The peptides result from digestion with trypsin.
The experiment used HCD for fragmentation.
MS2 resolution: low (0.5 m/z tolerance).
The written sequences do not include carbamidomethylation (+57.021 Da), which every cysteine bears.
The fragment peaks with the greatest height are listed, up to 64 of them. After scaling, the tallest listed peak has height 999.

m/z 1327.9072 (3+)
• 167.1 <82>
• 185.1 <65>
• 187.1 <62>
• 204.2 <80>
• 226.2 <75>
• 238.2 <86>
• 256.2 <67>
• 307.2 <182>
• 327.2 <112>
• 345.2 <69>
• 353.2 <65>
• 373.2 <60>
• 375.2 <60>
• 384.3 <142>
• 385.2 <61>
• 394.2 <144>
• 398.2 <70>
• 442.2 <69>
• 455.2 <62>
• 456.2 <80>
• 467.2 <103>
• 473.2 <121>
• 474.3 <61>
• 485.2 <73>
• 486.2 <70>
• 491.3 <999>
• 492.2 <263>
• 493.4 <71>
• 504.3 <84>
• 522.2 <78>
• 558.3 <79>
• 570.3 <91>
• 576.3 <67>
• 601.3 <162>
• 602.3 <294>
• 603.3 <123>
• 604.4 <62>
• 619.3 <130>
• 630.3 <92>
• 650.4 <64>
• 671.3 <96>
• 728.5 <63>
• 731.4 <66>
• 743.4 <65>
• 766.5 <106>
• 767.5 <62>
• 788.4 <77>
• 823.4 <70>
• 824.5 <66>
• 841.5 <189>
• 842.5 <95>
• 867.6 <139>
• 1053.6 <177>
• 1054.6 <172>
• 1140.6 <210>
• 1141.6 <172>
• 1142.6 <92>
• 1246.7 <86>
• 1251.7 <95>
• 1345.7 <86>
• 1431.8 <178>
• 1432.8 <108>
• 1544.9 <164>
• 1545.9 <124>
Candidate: unassigned
Neutral mass: 3980.700 Da